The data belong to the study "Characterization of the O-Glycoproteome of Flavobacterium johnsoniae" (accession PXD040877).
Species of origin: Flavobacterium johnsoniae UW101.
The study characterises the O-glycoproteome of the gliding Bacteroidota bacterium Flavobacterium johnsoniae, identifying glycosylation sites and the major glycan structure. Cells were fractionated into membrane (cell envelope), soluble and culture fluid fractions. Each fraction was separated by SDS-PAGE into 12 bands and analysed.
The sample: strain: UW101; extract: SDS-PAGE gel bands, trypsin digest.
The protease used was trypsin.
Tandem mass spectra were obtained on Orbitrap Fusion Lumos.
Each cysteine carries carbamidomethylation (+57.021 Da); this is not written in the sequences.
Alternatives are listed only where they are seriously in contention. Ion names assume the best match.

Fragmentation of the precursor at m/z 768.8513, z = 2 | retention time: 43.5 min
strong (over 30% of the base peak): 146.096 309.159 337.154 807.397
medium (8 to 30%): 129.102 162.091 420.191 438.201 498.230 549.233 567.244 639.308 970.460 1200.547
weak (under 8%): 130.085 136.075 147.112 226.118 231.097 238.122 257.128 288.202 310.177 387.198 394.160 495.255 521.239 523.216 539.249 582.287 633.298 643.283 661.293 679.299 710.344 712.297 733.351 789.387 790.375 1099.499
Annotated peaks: 147.112 y1, 310.177 y2, 495.255 y4, 582.287 y5, 639.308 y6, 710.344 y7, 807.397 y8, 970.460 y9, 1099.499 y10, 1200.547 y11, 337.154 b2, 438.201 b3, 567.244 b4, 129.102 y1-18, 130.085 y1-17, 789.387 y8-18, 790.375 y8-17, 420.191 b3-18, 549.233 b4-18, 712.297 b5-18, 162.091 a1, 309.159 a2, 539.249 a4, 226.118 int PAG, 231.097 int TE, 394.160 int TEY, 498.230 int PAGSGQ, 136.075 imm Y
Match: [Delta:H(2)C(2)]-YFTEYPAGSGQYK [high]
PTMs: an acetaldehyde adduct on the N-terminus; Precursor error: -3.4 ppm; Bond coverage: 10 of 12; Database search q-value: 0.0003; Protein: RagB/SusD domain protein (Fjoh_0404, A5FMX2); Taxon: Flavobacterium johnsoniae; Residues whose order the peaks leave open: Y1-F2, G10-Q11